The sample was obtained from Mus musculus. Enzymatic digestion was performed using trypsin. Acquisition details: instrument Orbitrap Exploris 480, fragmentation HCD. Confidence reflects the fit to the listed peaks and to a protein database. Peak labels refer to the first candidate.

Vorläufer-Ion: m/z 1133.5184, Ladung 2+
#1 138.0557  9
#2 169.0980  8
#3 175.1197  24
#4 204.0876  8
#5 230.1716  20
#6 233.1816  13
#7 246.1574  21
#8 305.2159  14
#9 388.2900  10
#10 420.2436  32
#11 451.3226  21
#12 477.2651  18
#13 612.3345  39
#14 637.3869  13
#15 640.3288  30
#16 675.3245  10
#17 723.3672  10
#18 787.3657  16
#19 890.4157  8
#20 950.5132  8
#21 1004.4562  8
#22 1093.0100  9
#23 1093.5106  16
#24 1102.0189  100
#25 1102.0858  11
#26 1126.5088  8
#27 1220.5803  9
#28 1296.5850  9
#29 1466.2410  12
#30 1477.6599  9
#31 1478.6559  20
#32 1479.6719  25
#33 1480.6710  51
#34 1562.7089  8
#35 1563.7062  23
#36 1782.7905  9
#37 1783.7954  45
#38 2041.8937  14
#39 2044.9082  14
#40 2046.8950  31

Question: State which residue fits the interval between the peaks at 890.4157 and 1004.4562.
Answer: The gap amounts to 114.0405; the matching residue is asparagine (N) at residue mass 114.0429.

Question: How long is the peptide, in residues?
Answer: 16 residues long.

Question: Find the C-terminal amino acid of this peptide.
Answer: R (arginine).

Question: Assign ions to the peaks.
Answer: 175.1197 = y1 +R; 246.1574 = y2 +A; 675.3245 = y5 +NWE; 890.4157 = y7 +SQ; 1004.4562 = y8 +N; 1479.6719 = y12; 420.2436 = b1 +(tmtpro)-D; 477.2651 = b2 +G; 640.3288 = b3 +Y; 787.3657 = b4 +M(ox); 1562.7089 = y13-CH4SO; 1782.7905 = y15-CH4SO; 723.3672 = b4-CH4SO; 612.3345 = a3; 305.2159 = whole tag

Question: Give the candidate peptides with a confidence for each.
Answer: (tmtpro)-DGYM(ox)PSQYNSQNWEAR
Confidence in the match: near certain, 99%
Next best: none

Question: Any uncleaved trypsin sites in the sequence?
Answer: Missed cleavages: none.

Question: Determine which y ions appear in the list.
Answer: y1, y2, y5, y7, y8 and y12.